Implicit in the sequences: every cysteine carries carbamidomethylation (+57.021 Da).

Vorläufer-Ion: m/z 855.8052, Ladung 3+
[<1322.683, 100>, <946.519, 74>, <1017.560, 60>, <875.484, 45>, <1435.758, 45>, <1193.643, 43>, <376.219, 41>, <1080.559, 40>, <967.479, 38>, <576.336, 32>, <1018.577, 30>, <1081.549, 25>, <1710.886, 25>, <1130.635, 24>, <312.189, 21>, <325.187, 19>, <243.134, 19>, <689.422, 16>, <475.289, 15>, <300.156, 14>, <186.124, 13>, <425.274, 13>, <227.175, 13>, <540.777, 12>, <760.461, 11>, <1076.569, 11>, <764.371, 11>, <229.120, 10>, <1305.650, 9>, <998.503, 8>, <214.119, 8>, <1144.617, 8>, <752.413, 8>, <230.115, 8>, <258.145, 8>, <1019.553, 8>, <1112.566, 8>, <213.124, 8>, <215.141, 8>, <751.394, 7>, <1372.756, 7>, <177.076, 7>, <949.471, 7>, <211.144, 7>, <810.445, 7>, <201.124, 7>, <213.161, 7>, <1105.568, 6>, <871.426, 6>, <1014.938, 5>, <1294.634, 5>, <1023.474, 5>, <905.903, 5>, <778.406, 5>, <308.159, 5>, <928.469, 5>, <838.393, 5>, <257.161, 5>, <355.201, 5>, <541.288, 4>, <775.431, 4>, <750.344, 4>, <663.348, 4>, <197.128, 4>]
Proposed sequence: NPLPSIESELLELLAADAITVTQK, probability 99%
Precursor mass error: -0.4 ppm
Bonds covered: 15 of 23
Protein match: RNA-binding protein NOB1 (nob1, I3ISV3)
Protein positions: 168-191
Taxon: Danio rerio
Observed mass: 2564.394 Da
Residues whose order the peaks leave open: N1-L3, P4-E7, S8-E9, T22-K24
Peak identities:
- 197.128: internal-IT-H2O
- 201.124: internal-SI
- 211.144: internal-PL
- 215.141: internal-IT
- 227.175: internal-LL
- 230.115: internal-TQ
- 243.134: internal-IE
- 257.161: y2-H2O
- 258.145: y2-NH3
- 300.156: internal-DAI
- 308.159: b3-NH3
- 325.187: b3
- 376.219: y3
- 475.289: y4
- 576.336: y5
- 689.422: y6
- 751.394: b7
- 760.461: y7
- 875.484: y8
- 946.519: y9
- 949.471: b9-H2O
- 967.479: b9
- 1017.560: y10
- 1080.559: b10
- 1130.635: y11
- 1193.643: b11
- 1305.650: b12-NH3
- 1322.683: b12
- 1372.756: y13
- 1435.758: b13

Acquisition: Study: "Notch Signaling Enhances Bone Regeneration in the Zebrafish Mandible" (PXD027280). Biological source: Danio rerio. Conditions of this sample: material: regenerating mandible tissue. Proteins were subjected to digestion with trypsin. The spectra were recorded on Q Exactive HF. The peak lists were processed by MaxQuant, which moves fragments of known charge to their 1+ m/z.